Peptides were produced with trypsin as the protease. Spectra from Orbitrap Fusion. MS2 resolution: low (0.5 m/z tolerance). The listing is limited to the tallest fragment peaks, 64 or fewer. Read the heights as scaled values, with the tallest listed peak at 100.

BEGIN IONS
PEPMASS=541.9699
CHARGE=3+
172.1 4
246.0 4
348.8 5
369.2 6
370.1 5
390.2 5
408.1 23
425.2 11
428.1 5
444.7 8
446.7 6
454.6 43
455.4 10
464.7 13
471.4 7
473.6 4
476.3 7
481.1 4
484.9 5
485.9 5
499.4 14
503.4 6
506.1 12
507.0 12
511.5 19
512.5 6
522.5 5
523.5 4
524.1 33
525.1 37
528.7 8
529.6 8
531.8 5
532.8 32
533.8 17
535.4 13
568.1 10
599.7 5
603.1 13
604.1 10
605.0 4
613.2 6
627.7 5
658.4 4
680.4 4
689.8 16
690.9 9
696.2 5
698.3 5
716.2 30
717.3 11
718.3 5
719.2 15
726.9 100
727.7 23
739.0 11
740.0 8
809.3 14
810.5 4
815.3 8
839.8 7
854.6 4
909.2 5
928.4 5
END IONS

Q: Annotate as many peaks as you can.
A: y2 at 246.0, y5 at 603.1, y6 at 716.2, y7 at 815.3, y7 2+ at 408.1, y8 at 928.4, y8 2+ at 464.7, y9 2+ at 528.7, y13 2+ at 726.9, b2 at 172.1, b6 at 568.1, b7 at 696.2, b7 2+ at 348.8, b8 at 809.3, b9 2+ at 454.6, b10 2+ at 511.5, b13 2+ at 689.8, y6-H2O at 698.3, y6 13C at 717.3, b8 13C at 810.5

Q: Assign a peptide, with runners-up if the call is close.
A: GNPEAVQIVLDELVK
Confidence: 99%

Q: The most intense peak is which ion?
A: The ion observed at m/z 726.9 is y13 2+. It represents the last 13 residues (PEAVQIVLDELVK), charge 2+.

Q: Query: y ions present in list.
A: y2, y5, y6, y7, y8, y9 and y13.